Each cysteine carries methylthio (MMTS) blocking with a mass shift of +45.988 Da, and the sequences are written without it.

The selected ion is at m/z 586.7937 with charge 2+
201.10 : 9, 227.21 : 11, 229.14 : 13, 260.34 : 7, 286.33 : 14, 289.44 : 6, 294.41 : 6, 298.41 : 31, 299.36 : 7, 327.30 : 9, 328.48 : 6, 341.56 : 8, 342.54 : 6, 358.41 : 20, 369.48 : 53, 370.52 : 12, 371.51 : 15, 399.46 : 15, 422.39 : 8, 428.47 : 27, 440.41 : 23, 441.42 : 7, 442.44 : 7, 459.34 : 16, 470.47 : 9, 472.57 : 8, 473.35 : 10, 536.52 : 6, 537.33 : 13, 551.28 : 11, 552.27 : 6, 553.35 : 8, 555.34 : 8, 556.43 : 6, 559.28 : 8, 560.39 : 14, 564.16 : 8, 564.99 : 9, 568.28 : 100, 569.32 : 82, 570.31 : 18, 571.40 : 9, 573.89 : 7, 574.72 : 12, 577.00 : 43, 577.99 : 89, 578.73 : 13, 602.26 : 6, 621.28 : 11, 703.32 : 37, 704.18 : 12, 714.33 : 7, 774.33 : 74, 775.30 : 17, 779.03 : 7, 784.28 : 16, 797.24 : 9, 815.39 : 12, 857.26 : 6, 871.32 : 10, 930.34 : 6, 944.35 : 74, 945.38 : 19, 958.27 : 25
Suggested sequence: VEGLADETPNK, firm
Modifications: none | Formula: C49H81N13O20 | Intensity explained: 38% | Backbone bonds with an ion: 7 of 10 | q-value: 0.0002 | Source protein: PWWP domain-containing protein (BEMITA_LOCUS5175, A0A9P0A9A7) | Protein positions: 26-36 | Precursor neutral mass: 1171.573 Da
Assigned peaks:
577.99: precursor-H2O²⁺
774.33: y7
944.35: y9
703.32: y6
358.41: y3
945.38: y9 isotope
775.30: y7 isotope
459.34: y4
399.46: b4
286.33: b3
537.33: y10²⁺
229.14: b2
815.39: b8
704.18: y6 isotope
470.47: b5
201.10: a2
714.33: b7

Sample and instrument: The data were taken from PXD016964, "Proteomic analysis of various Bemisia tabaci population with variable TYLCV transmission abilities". The origin of the sample is Bemisia tabaci. Sample details: material: whole adult insects; medium: cotton seedlings. The digesting enzyme was trypsin. What were the spectra measured on? LTQ Orbitrap Velos. Fragments were measured at unit resolution, so match them within 0.5 m/z.